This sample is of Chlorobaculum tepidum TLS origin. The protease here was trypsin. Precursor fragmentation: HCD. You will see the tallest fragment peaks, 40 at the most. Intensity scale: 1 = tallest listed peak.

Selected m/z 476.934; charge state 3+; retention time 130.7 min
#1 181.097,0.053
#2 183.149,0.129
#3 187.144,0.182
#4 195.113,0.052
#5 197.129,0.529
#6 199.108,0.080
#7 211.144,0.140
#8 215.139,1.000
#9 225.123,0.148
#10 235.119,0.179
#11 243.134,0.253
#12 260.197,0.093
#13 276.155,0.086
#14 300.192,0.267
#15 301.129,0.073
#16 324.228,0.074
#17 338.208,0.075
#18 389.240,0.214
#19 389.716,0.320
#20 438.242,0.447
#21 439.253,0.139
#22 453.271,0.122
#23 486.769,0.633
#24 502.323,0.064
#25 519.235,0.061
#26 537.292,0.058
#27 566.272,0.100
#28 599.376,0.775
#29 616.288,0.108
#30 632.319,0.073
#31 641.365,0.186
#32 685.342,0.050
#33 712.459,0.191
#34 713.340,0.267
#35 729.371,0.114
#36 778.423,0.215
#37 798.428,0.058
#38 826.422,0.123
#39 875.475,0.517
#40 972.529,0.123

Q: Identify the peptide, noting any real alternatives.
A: {"ELLTPPHYAFLK": "99%"}

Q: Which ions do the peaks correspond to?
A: 260.197 -> y2, 641.365 -> y5, 778.423 -> y6, 389.716 -> y6^2+, 875.475 -> y7, 438.242 -> y7^2+, 972.529 -> y8, 486.769 -> y8^2+, 537.292 -> y9^2+, 243.134 -> b2, 225.123 -> b2-18, 338.208 -> b3-18, 439.253 -> b4-18, 215.139 -> a2, 181.097 -> int TP-18, 195.113 -> int PP, 199.108 -> int TP, 235.119 -> int PH, 301.129 -> int HY, 519.235 -> int HYAF, 566.272 -> int PPHYA, 616.288 -> int PHYAF, 713.340 -> int PPHYAF, 729.371 -> int PHYAFL
Probably mixed in: ELLPILEK/2 at m/z 477.80, with 276.155 -> y2, 389.240 -> y3, 453.271 -> b4, 502.323 -> y4, 599.376 -> y5, 712.459 -> y6